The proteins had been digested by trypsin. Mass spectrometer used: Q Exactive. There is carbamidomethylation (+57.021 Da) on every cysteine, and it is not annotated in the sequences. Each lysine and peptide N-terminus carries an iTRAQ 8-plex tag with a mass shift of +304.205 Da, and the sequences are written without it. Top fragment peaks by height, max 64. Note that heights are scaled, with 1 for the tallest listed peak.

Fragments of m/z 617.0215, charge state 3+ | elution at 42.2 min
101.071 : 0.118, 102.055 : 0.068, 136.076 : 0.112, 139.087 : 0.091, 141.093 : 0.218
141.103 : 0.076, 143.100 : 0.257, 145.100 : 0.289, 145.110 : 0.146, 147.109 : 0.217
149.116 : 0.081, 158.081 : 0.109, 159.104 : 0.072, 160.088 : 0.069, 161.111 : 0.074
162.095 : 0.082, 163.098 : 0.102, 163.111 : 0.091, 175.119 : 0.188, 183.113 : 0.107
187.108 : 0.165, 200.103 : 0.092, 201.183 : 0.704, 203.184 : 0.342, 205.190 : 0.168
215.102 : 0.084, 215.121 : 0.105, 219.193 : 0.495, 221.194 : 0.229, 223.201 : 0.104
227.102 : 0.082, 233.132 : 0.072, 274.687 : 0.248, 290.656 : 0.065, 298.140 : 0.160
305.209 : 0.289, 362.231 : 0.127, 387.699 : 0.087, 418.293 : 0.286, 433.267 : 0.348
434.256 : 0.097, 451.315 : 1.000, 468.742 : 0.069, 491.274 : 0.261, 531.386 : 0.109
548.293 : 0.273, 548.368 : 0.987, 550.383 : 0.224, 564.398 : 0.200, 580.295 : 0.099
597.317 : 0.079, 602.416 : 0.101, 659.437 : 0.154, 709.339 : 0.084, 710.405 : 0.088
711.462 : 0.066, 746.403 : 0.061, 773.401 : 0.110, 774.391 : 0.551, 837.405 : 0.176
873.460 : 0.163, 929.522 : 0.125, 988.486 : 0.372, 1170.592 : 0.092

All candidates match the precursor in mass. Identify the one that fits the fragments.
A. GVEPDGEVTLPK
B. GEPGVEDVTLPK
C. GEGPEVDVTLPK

Answer: C, GEGPEVDVTLPK. How many b and y ions match? 5 for A, 7 for B and 9 for C.

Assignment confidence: 0.99
Peak labels:
102.055 immonium E
274.687 y2²⁺
305.209 intact tag
362.231 b1
451.315 y1
491.274 b2
548.293 b3
548.368 y2
774.391 b5
873.460 b6
988.486 b7
1170.592 b9-H2O